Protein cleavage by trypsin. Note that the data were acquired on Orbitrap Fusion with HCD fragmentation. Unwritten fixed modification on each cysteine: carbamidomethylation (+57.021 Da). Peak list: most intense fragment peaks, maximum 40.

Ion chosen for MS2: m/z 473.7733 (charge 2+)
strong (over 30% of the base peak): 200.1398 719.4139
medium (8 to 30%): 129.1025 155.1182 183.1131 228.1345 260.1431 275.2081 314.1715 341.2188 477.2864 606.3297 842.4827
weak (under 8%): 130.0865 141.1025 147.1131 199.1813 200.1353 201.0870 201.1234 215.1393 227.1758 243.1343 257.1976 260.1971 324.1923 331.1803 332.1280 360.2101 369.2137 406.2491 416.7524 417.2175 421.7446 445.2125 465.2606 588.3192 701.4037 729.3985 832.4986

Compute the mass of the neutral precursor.
945.532 Da, calculated as (m/z − 1.00728) × 2.

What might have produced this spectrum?
NLLEAMKK, probability 0.99

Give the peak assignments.
129.1025: y1-H2O
130.0865: y1-NH3
147.1131: y1
199.1813: internal-LL-CO
200.1398: a2
201.0870: internal-EA
215.1393: internal-LE-CO
227.1758: internal-LL
228.1345: b2
243.1343: internal-LE
257.1976: y2-H2O
260.1431: internal-MK
275.2081: y2
314.1715: internal-LEA
324.1923: b3-NH3
331.1803: internal-AMK
332.1280: internal-EAM
341.2188: b3
360.2101: y6(2+)
406.2491: y3
416.7524: y7(2+)
445.2125: internal-LEAM
465.2606: prec-NH3(2+)
477.2864: y4
588.3192: y5-H2O
606.3297: y5
701.4037: y6-H2O
719.4139: y6
832.4986: y7